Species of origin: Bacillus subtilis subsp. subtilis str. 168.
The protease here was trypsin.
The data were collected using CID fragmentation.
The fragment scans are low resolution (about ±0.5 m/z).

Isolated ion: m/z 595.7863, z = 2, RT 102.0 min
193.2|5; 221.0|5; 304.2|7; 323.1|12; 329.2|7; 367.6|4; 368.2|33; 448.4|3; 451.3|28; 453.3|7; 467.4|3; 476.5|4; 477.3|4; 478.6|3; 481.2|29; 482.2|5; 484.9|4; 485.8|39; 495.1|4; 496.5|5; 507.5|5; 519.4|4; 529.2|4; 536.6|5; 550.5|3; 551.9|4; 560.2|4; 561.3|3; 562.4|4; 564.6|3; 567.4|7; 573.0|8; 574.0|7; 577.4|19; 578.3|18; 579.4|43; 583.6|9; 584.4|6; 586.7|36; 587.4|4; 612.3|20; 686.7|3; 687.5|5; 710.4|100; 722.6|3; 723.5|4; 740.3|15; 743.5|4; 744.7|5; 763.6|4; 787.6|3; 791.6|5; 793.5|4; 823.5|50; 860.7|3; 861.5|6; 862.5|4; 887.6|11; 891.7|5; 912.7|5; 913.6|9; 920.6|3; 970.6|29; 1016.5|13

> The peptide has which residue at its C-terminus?
Arginine, symbol R.

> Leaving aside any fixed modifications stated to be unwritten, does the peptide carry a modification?
Modifications to report: none.

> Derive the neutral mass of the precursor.
1189.558 Da, found by subtracting 1.00728 from the m/z and multiplying the difference by 2.

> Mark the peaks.
710.4 (y5) | 823.5 (y6) | 579.4 (y4) | 485.8 (y7²⁺) | 586.7 (precursor-H2O²⁺) | 368.2 (b3) | 970.6 (y7) | 481.2 (b4) | 451.3 (y3) | 612.3 (b5) | 740.3 (b6) | 1016.5 (b8) | 887.6 (b7) | 453.3 (a4) | 304.2 (y2) | 567.4 (y8²⁺) | 482.2 (b4 M+1) | 193.2 (a2) | 562.4 (y4-NH3)

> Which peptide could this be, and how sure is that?
GYFLMQFER [secure, 99%]

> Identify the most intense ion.
The ion y5 accounts for m/z 710.4: the last 5 residues (MQFER), charge 1+.

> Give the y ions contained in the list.
y2, y3, y4, y5, y6, y7 and y8.

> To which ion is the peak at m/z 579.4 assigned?
At m/z 579.4 the ion is y4, which denotes the last 4 residues (QFER), charge 1+.